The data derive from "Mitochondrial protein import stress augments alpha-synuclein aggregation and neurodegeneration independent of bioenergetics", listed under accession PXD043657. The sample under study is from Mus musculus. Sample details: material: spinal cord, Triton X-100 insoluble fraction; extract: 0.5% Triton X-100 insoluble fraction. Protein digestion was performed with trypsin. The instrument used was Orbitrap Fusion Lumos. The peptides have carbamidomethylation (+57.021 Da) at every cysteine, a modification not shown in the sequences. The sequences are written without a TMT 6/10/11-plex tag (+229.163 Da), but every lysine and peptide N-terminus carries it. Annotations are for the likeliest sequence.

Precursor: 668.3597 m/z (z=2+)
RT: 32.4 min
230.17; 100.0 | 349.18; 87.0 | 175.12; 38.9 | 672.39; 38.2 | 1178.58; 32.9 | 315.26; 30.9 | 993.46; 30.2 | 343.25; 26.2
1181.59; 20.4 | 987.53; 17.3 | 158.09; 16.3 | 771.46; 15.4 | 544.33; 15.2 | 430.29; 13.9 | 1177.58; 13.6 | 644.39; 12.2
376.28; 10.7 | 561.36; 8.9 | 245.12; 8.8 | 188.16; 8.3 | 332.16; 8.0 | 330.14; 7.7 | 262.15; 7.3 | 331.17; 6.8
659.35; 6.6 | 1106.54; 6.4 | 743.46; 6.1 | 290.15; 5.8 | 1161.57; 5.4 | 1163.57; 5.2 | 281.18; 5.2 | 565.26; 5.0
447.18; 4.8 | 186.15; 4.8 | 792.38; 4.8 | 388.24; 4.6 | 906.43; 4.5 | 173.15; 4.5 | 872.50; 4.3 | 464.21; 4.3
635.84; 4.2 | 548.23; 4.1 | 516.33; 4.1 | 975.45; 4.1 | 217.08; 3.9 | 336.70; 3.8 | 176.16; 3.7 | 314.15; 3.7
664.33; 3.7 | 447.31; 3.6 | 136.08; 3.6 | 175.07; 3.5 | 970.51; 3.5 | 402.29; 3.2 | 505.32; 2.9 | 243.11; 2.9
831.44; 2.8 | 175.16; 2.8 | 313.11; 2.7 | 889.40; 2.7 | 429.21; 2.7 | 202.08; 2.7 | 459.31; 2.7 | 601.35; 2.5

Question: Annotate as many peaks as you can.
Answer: 158.09: y1-NH3; 175.07: internal SS; 175.12: y1; 202.08: internal SN; 217.08: internal TD; 230.17: intact tag; 243.11: internal NQ; 245.12: y2-NH3; 262.15: y2; 315.26: a1; 330.14: internal SNQ; 331.17: y3-H2O; 332.16: y3-NH3; 343.25: b1; 349.18: y3; 402.29: a2; 429.21: internal SNQV; 430.29: b2; 447.18: y4-NH3; 464.21: y4; 516.33: a3; 544.33: b3; 548.23: y5-NH3; 565.26: y5; 644.39: a4; 659.35: precursor-H2O(2+); 664.33: y6; 672.39: b4; 743.46: a5; 771.46: b5; 792.38: y7; 872.50: b6; 889.40: y8-NH3; 906.43: y8; 970.51: b7-NH3; 975.45: y9-H2O; 987.53: b7; 993.46: y9

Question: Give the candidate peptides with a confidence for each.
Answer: {"ISNQVTDSSR": "high, 99%"}

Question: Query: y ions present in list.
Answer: y1, y2, y3, y4, y5, y6, y7, y8 and y9.

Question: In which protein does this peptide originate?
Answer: Disheveled-associated activator of morphogenesis 1 (Daam1, Q8BPM0), residues 1059 to 1068.